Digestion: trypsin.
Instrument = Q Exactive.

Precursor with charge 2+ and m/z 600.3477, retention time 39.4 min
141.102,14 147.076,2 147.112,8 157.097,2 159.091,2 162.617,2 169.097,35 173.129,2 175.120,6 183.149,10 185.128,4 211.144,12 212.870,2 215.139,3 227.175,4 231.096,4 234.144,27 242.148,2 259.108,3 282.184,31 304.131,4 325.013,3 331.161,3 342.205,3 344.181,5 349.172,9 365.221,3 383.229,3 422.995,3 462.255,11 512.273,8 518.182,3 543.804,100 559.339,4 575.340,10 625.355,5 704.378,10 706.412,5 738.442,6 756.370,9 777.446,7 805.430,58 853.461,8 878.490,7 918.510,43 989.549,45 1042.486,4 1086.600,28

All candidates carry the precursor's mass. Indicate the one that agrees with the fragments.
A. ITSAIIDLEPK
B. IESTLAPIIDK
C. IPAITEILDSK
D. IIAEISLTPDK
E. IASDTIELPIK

C, which is IPAITEILDSK.

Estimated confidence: 0.99
Ion assignments: y1 at 147.112, y2 at 234.144, y3 at 349.172, y4 at 462.255, y5 at 575.340, y6 at 704.378, y7 at 805.430, y8 at 918.510, y9 at 989.549, y10 at 1086.600, y10++ at 543.804, b2 at 211.144, b3 at 282.184, b6 at 625.355, b7 at 738.442, y3-H2O at 331.161, y6-NH3++ at 344.181, a2 at 183.149, int. PA-CO at 141.102, int. PA at 169.097, int. AI at 185.128, int. IT at 215.139, int. IL at 227.175, int. TE at 231.096, int. PAIT at 383.229, int. PAITE at 512.273